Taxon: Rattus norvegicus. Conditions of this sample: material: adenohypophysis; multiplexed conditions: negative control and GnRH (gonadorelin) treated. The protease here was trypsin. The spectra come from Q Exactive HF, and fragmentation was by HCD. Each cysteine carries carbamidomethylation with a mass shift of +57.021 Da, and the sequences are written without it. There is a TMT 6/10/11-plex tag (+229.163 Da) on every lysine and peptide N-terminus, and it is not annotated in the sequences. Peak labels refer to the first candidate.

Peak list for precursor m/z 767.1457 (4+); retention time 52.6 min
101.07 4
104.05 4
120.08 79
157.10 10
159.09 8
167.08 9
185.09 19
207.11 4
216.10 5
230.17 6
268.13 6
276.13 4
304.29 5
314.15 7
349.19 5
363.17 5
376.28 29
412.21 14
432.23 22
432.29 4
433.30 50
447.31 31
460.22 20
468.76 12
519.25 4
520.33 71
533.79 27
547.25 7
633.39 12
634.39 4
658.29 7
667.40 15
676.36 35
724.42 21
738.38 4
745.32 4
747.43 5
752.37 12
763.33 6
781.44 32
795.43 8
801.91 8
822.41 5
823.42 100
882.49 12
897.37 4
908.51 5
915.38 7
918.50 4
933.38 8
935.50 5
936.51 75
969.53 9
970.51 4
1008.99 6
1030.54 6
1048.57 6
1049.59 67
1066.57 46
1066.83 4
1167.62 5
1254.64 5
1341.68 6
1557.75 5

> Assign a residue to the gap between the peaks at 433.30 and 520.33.
The spacing comes out at 87.03. That corresponds to serine (S), residue mass 87.03.

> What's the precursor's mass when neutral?
(m/z − 1.00728) × 4 = 3064.554 Da.

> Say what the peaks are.
101.07 imm Q, 120.08 imm F, 157.10 int PS-CO, 167.08 int PS-H2O, 185.09 int PS, 216.10 int QS, 230.17 tag ion, 276.13 int FQ, 363.17 int SFQ, 376.28 y(1), 432.23 b(2), 433.30 y(2), 460.22 int PSFQ, 520.33 y(3), 533.79 y(9)++, 547.25 int PSFQS, 667.40 y(4), 676.36 b(4), 724.42 y(5), 781.44 y(6), 823.42 b(5), 882.49 y(7), 908.51 a(6), 918.50 b(6)-H2O, 936.51 b(6), 1008.99 y(18)++, 1048.57 y(9)-H2O, 1049.59 b(7), 1066.57 y(9), 1167.62 y(10), 1341.68 y(12), 1557.75 y(14)

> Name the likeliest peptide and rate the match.
1) SDPFFILPSFQSESSTPSTGGFSGK (0.99)

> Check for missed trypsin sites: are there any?
Zero.

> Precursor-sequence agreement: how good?
Against the calculated m/z of 767.1432, the error is +3.3 ppm.